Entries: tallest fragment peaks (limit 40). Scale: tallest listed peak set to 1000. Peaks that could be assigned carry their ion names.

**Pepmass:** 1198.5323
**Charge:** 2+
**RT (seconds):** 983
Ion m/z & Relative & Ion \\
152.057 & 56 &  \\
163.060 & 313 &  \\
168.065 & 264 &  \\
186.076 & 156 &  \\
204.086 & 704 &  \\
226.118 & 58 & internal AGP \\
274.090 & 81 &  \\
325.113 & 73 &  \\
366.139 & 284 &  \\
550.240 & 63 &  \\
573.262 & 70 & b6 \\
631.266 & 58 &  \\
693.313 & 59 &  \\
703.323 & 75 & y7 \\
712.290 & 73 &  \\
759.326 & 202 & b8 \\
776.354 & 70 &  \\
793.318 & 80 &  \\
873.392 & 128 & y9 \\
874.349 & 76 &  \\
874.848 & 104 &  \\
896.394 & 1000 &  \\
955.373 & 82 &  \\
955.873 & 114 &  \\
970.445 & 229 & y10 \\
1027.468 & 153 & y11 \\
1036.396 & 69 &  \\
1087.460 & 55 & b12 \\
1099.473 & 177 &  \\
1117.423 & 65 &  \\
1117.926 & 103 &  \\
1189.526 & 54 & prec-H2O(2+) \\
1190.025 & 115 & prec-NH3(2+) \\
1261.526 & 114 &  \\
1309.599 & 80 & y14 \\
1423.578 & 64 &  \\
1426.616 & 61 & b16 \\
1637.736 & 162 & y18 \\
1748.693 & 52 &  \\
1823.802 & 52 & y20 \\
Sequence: GESGNKGEP(+15.99)GSAGPQGPP(+15.99)GPSGEEGK
Confidence: 40%
Alternative assignments: anything else (60%)
Observed mass: 2395.050 Da

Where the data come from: The peptides come from proteins digested with trypsin. Fragmentation = HCD.